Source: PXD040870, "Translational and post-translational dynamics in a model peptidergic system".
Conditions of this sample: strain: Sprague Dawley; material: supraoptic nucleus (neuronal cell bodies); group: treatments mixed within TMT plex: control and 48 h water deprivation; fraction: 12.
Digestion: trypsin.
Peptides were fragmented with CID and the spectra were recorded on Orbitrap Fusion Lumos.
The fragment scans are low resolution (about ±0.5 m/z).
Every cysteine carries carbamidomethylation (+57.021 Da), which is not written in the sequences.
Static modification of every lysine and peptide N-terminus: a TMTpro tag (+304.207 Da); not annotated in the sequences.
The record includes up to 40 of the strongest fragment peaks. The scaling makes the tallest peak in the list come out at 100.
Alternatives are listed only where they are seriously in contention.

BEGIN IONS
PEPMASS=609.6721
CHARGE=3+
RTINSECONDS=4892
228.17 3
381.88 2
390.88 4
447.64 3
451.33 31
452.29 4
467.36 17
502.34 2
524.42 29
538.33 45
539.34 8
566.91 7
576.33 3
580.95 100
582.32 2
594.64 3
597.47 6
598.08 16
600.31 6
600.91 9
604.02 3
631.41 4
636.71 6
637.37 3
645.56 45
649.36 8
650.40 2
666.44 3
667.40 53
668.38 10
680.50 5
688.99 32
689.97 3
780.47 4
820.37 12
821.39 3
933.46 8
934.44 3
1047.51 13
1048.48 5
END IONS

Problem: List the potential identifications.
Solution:
* AAEDELNIESK, probability 99%

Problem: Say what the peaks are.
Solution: [(390.88, "y4^2"), (451.33, "y1"), (452.29, "y1 isotope"), (467.36, "b6^2"), (524.42, "b7^2"), (538.33, "y2"), (539.34, "y2 isotope"), (576.33, "b3"), (580.95, "b8^2"), (645.56, "b9^2"), (649.36, "y3-18"), (667.40, "y3"), (668.38, "y3 isotope"), (688.99, "b10^2"), (780.47, "y4"), (820.37, "b5"), (821.39, "b5 isotope"), (933.46, "b6"), (934.44, "b6 isotope"), (1047.51, "b7"), (1048.48, "b7 isotope")]

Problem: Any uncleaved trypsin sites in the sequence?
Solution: Zero.